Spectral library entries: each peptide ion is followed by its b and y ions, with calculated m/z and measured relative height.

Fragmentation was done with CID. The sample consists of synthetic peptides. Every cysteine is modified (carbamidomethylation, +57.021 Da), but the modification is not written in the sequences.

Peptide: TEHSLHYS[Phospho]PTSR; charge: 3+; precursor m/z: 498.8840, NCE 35
175.119|20 = y1
230.629|30 = y4(2+)
231.098|120 = b2
262.151|20 = y2
314.129|10 = y5(2+)
353.169|100 = b6(2+)
363.199|30 = y3
368.156|70 = b3
395.660|140 = y6(2+)
434.701|80 = b7(2+)
455.188|70 = b4
460.251|999 = y4
464.190|130 = y7(2+)
518.200|50 = b8(2+)
520.732|50 = y8(2+)
564.248|170 = y9(2+)
566.727|20 = b9(2+)
568.273|20 = b5
627.250|60 = y5
632.777|689 = y10(2+)
660.766|10 = b11(2+)
697.298|20 = y11(2+)
705.331|90 = b6
790.313|40 = y6

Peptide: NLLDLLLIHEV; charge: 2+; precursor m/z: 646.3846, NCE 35
228.134|120 = b2
247.129|90 = y2
341.218|230 = b3
384.188|999 = y3
456.245|120 = b4
497.272|599 = y4
523.324|100 = b9(2+)
532.821|60 = y9(2+)
569.329|220 = b5
587.845|290 = b10(2+)
589.363|50 = y10(2+)
610.356|939 = y5
682.413|519 = b6
723.440|320 = y6
795.497|440 = b7
836.524|150 = y7
908.582|799 = b8
951.551|440 = y8
1045.641|400 = b9
1064.635|470 = y9
1174.683|80 = b10

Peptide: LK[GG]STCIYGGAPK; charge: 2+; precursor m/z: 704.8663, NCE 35
244.166|90 = y2
315.203|20 = y3
356.229|190 = b2
372.224|20 = y4
429.246|120 = y5
443.261|80 = b3
544.309|30 = b4
547.769|10 = b9(2+)
583.287|20 = b10(2+)
592.309|160 = y6
631.814|20 = b11(2+)
648.324|290 = y11(2+)
817.424|70 = b6
865.424|100 = y8
966.471|220 = y9
980.487|80 = b7
1037.508|20 = b8
1053.503|999 = y10
1094.530|20 = b9
1165.567|190 = b10

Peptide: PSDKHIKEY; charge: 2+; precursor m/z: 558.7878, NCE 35
182.081|70 = y1
185.092|30 = b2
214.611|70 = b4(2+)
300.119|180 = b3
311.124|80 = y2
403.730|360 = b7(2+)
409.232|70 = y6(2+)
428.214|420 = b4
439.219|360 = y3
466.745|60 = y7(2+)
468.251|999 = b8(2+)
510.261|360 = y8(2+)
552.303|150 = y4
565.273|10 = b5
678.357|500 = b6
689.362|420 = y5
806.452|410 = b7
817.457|200 = y6
932.484|120 = y7
935.495|20 = b8
1019.516|60 = y8

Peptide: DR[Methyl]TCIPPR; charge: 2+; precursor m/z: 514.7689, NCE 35
175.119|30 = y1
286.151|50 = b2
369.224|100 = y3
457.255|999 = y7(2+)
482.309|170 = y4
547.229|20 = b4
642.339|40 = y5
660.313|100 = b5
743.387|90 = y6
854.419|20 = b7

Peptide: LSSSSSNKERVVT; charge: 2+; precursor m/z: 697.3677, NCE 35
375.187|10 = b4
460.720|20 = b9(2+)
466.762|30 = y8(2+)
474.303|80 = y4
510.278|40 = y9(2+)
538.770|220 = b10(2+)
553.794|60 = y10(2+)
588.304|400 = b11(2+)
597.310|220 = y11(2+)
603.346|100 = y5
637.839|999 = b12(2+)
640.826|130 = y12(2+)
663.294|30 = b7
731.441|30 = y6
791.389|20 = b8
845.484|30 = y7
920.432|50 = b9
932.516|70 = y8
1019.548|50 = y9
1076.533|20 = b10
1106.580|20 = y10
1175.601|10 = b11
1193.612|30 = y11

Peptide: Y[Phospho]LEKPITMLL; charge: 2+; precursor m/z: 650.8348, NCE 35
245.186|80 = y2
356.159|20 = b5(2+)
357.121|40 = b2
376.226|30 = y3
408.257|40 = y7(2+)
477.274|60 = y4
486.164|30 = b3
528.745|190 = b8(2+)
529.320|50 = y9(2+)
585.287|999 = b9(2+)
614.259|70 = b4
687.411|50 = y6
815.506|60 = y7
824.395|100 = b6
925.443|40 = b7
944.549|30 = y8
1056.484|390 = b8
1057.633|100 = y9
1169.568|70 = b9

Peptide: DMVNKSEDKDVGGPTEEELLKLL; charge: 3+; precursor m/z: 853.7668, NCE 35
245.186|13 = y2
247.075|25 = b2
346.143|38 = b3
373.281|114 = y3
460.186|38 = b4
486.365|51 = y4
524.242|13 = b9(2+)
581.756|139 = b10(2+)
588.281|38 = b5
592.842|38 = y10(2+)
599.449|38 = y5
631.290|114 = b11(2+)
659.801|38 = b12(2+)
675.313|38 = b6
688.312|51 = b13(2+)
699.398|51 = y13(2+)
728.492|89 = y6
736.838|25 = b14(2+)
756.911|25 = y14(2+)
787.362|76 = b15(2+)
804.356|784 = b7
820.959|152 = y15(2+)
857.534|13 = y7
878.472|38 = y16(2+)
916.404|152 = b17(2+)
919.383|152 = b8
942.994|25 = y17(2+)
980.926|215 = b18(2+)
986.577|316 = y8
1037.468|405 = b19(2+)
1047.478|51 = b9
1050.557|89 = y19(2+)
1087.625|38 = y9
1094.010|999 = b20(2+)
1107.579|215 = y20(2+)
1157.113|51 = y21(2+)
1158.057|986 = b21(2+)
1162.505|63 = b10
1184.677|76 = y10
1214.599|38 = b22(2+)
1241.699|63 = y11
1261.573|89 = b11
1298.720|139 = y12
1318.594|38 = b12
1375.616|63 = b13
1397.789|51 = y13
1512.816|25 = y14

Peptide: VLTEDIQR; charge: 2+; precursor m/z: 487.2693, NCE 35
175.119|40 = y1
213.160|280 = b2
303.178|50 = y2
314.207|60 = b3
381.193|150 = y6(2+)
416.262|40 = y3
437.735|50 = y7(2+)
443.250|30 = b4
531.289|90 = y4
558.277|20 = b5
660.331|110 = y5
671.361|20 = b6
761.379|999 = y6
799.420|30 = b7
874.463|20 = y7

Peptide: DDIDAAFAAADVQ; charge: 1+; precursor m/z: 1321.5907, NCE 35
574.283|20 = y6
601.246|20 = b6
721.352|30 = y7
748.315|50 = b7
792.389|10 = y8
819.352|140 = b8
890.389|250 = b9
961.426|280 = b10
1076.453|310 = b11
1175.521|999 = b12

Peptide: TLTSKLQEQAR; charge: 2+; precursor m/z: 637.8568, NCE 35
215.139|60 = b2
246.156|30 = y2
316.187|40 = b3
374.215|180 = y3
403.219|20 = b4
436.751|100 = y7(2+)
480.267|230 = y8(2+)
503.257|170 = y4
515.282|20 = b9(2+)
531.314|999 = b5
587.333|80 = y10(2+)
631.316|340 = y5
644.398|90 = b6
744.400|779 = y6
772.456|70 = b7
872.495|160 = y7
901.499|140 = b8
959.527|220 = y8
1029.557|30 = b9
1060.575|250 = y9
1100.595|30 = b10